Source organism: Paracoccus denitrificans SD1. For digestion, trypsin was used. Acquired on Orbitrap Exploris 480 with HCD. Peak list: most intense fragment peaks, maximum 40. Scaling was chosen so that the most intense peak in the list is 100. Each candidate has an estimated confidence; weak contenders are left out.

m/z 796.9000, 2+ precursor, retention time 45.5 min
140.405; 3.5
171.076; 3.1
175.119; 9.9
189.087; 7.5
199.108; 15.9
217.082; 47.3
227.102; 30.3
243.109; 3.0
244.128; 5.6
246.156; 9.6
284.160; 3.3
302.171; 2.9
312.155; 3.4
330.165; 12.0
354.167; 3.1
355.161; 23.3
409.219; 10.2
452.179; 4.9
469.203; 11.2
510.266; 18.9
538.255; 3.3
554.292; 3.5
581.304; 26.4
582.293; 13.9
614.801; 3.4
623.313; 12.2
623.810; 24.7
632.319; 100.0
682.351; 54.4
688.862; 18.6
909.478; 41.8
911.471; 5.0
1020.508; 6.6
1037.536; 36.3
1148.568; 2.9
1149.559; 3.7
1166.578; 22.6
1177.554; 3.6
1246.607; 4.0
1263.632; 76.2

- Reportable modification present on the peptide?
  No, nothing to report.

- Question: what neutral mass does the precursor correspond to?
  A neutral mass of 1591.785 Da follows from (m/z − 1.00728) × 2.

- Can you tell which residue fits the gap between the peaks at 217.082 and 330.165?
  Observed difference: 113.083. Matching residue: leucine or isoleucine (L/I). Residue mass: 113.084.

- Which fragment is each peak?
  175.119 [y1 +R] | 246.156 [y2 +A] | 409.219 [y3 +Y] | 510.266 [y4 +T] | 581.304 [y5 +A] | 682.351 [y6 +T] | 909.478 [y8 +NL] | 1037.536 [y9 +Q] | 1166.578 [y10 +E] | 1263.632 [y11 +P] | 632.319 [y11++] | 688.862 [y12++ +L] | 217.082 [b2 +TD] | 330.165 [b3 +L] | 1020.508 [y9-NH3] | 1148.568 [y10-H2O] | 1149.559 [y10-NH3] | 1246.607 [y11-NH3] | 623.313 [y11-H2O++] | 623.810 [y11-NH3++] | 312.155 [b3-H2O] | 538.255 [b5-H2O] | 189.087 [a2] | 302.171 [a3] | 199.108 [PE-CO internal] | 227.102 [PE internal] | 243.109 [QN internal] | 355.161 [PEQ internal] | 469.203 [PEQN internal]

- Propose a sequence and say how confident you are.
  TDLPEQNLTATYAR (confidence 0.99)

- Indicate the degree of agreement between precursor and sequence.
  The error is +0.8 ppm, given a calculated m/z of 796.8994.

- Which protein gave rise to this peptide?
  Protease FtsH subunit HflC (Pden_3671, A1B894), residues 172 to 185.

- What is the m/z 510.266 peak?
  The ion at m/z 510.266 is y4, corresponding to the last 4 residues (TYAR), charge 1+.